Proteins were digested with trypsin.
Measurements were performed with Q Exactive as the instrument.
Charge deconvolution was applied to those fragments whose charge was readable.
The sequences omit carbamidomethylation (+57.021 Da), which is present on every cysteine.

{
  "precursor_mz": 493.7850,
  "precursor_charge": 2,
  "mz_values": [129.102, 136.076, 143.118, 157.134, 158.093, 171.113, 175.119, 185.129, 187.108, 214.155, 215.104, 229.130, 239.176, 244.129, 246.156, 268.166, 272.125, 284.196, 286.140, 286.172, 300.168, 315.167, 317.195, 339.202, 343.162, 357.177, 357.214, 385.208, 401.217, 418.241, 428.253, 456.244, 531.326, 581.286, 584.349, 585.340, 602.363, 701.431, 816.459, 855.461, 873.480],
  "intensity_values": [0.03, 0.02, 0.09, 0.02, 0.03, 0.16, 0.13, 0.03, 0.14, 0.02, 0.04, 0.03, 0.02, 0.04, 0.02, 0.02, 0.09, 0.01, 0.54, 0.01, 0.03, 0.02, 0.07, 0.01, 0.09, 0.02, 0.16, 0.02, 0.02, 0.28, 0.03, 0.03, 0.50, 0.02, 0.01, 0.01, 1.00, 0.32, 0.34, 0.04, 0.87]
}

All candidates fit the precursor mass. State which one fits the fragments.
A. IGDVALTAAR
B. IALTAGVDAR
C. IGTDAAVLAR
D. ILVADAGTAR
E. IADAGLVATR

It's A: IGDVALTAAR.

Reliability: high
Matched peaks:
143.118: a2
157.134: int. AL-CO
158.093: y1-NH3
171.113: b2
175.119: y1
185.129: int. AL
187.108: int. DV-CO
215.104: int. DV
229.130: y2-NH3
244.129: int. TAA
246.156: y2
272.125: int. GDV
284.196: int. VAL
286.140: b3
300.168: y3-NH3
317.195: y3
343.162: int. GDVA
357.214: a4
385.208: b4
401.217: y4-NH3
418.241: y4
428.253: a5
456.244: b5
531.326: y5
584.349: y6-H2O
585.340: y6-NH3
602.363: y6
701.431: y7
816.459: y8
873.480: y9